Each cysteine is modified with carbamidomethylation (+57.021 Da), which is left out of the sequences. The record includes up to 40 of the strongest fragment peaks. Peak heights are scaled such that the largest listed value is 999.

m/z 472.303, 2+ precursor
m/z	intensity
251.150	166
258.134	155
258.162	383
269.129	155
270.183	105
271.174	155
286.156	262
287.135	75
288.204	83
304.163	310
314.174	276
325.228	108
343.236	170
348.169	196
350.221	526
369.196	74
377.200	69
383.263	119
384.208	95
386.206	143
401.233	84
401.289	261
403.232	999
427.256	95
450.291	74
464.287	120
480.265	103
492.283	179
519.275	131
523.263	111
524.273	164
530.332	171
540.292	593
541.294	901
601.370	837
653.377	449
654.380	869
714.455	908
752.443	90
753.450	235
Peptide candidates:
* TKIAELLR, 50%
* TKLAELLR, 50%
Matched peaks for the first candidate: 714.455 y6; 601.370 y5; 314.174 int IAE; 401.289 y3; 530.332 y4; 343.236 b3; 325.228 b3-H2O; 427.256 int IAEL; 288.204 y2

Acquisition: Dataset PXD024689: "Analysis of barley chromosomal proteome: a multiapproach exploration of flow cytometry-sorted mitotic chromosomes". The sample is from Hordeum vulgare. Conditions of this sample: strain: Morex. Proteins were subjected to digestion with trypsin. Source instrument: maXis.